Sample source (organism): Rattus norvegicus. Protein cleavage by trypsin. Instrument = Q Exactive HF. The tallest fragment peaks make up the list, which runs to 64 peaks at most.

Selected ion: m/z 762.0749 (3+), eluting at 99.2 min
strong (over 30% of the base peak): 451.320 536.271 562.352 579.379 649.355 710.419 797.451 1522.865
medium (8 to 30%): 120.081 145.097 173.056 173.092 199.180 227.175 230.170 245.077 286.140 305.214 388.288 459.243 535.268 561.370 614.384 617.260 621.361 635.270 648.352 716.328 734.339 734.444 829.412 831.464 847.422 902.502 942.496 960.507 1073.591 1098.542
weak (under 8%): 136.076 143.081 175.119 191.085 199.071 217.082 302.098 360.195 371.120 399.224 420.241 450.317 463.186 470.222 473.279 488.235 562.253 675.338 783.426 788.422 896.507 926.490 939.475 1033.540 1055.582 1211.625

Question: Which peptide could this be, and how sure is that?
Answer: TASDLM[+15.9949]VLLLLGDESMQK[+304.2071]
Posterior probability: 0.99
Also possible: none close

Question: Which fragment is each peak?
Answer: 145.097 a2+, 173.056 internal GD, 173.092 b2+, 199.071 internal ES-H2O, 199.180 internal LL-CO, 217.082 internal ES, 227.175 internal LL, 245.077 internal DE, 286.140 internal LGD, 302.098 internal GDE, 305.214 tag ion, 360.195 internal LM[+15.9949]V, 399.224 internal LLGD, 451.320 y1+, 463.186 internal SDLM[+15.9949], 470.222 b5-H2O+, 473.279 internal LM[+15.9949]VL, 488.235 b5+, 561.370 y2-H2O+, 562.352 y2-NH3+, 579.379 y2+, 617.260 b6-H2O+, 635.270 b6+, 710.419 y3+, 716.328 b7-H2O+, 734.339 b7+, 783.426 b8-CH4SO+, 797.451 y4+, 829.412 b8-H2O+, 847.422 b8+, 896.507 b9-CH4SO+, 926.490 y5+, 942.496 b9-H2O+, 960.507 b9+, 1055.582 b10-H2O+, 1073.591 b10+, 1098.542 y7+, 1211.625 y8+

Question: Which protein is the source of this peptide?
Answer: Rap1 GTPase-GDP dissociation stimulator 1 (Rap1gds1, A0A0G2K1D2), residues 291 to 308.

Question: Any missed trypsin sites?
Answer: None were missed.

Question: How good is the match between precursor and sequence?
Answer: The error is +0.1 ppm relative to the theoretical m/z of 762.0748.